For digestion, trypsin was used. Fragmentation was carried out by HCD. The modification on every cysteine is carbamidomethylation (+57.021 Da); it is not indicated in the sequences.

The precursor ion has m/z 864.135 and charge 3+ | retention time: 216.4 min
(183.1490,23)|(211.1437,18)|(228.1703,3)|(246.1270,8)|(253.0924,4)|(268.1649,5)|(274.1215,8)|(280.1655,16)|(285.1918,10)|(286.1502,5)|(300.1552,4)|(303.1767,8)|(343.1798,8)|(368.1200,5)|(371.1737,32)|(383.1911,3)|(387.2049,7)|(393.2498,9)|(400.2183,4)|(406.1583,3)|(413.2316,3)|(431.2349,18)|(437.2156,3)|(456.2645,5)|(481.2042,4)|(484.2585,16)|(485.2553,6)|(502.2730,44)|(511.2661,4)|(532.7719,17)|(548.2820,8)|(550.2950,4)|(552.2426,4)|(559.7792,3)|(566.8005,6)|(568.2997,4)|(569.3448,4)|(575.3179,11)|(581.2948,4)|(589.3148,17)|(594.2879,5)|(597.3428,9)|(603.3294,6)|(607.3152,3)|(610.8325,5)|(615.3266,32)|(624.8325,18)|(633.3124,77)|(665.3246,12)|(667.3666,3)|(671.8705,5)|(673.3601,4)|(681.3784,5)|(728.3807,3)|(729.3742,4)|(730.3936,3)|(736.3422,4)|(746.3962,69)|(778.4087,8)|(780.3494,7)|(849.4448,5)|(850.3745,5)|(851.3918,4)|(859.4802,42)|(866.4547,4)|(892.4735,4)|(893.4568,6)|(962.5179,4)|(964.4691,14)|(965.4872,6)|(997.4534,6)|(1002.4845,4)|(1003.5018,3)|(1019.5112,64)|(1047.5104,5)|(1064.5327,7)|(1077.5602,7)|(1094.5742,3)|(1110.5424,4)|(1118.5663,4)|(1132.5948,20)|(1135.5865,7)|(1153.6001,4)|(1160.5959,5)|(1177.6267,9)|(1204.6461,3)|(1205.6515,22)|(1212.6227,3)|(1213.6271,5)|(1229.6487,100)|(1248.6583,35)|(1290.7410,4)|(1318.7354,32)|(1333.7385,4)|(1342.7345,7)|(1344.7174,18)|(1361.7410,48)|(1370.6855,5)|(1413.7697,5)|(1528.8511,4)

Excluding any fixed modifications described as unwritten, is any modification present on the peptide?
Yes, it is modified: carbamylation on the N-terminus.

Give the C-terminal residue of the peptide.
That is arginine (R).

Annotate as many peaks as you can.
183.1490 int LP-CO; 211.1437 int LP; 246.1270 int LC-CO; 253.0924 int DH; 268.1649 b2-NH3; 274.1215 int LC; 285.1918 b2; 286.1502 y2-NH3; 300.1552 int DAL; 303.1767 y2; 368.1200 int DHD; 371.1737 int PLC; 383.1911 b3-NH3; 387.2049 int LCL; 400.2183 b3; 431.2349 y3; 437.2156 int HDLA; 481.2042 int LDHD; 484.2585 y4-H2O; 502.2730 y4; 532.7719 b9 2+; 566.8005 y9 2+; 589.3148 b10 2+; 597.3428 int PLCLL; 615.3266 y10 2+; 624.8325 b11 2+; 633.3124 y5; 671.8705 y11 2+; 681.3784 b12 2+; 728.3807 int PLCLLM; 729.3742 y6-NH3; 746.3962 y6; 859.4802 y7; 866.4547 b15 2+; 1002.4845 y8-NH3; 1019.5112 y8; 1047.5104 b9-NH3; 1064.5327 b9; 1132.5948 y9; 1153.6001 y20 2+; 1160.5959 b10-NH3; 1177.6267 b10; 1212.6227 y10-NH3; 1213.6271 y10-NH3 isotope; 1229.6487 y10; 1248.6583 b11; 1333.7385 a12; 1342.7345 y11; 1344.7174 b12-NH3; 1361.7410 b12; 1413.7697 y12

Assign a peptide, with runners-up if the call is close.
[Carbamyl]-LKDALLDHDLALPLCLLMAQQR
Assignment confidence: 0.99
Other possibilities: none

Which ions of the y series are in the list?
y2, y3, y4, y5, y6, y7, y8, y9, y10, y11, y12 and y20.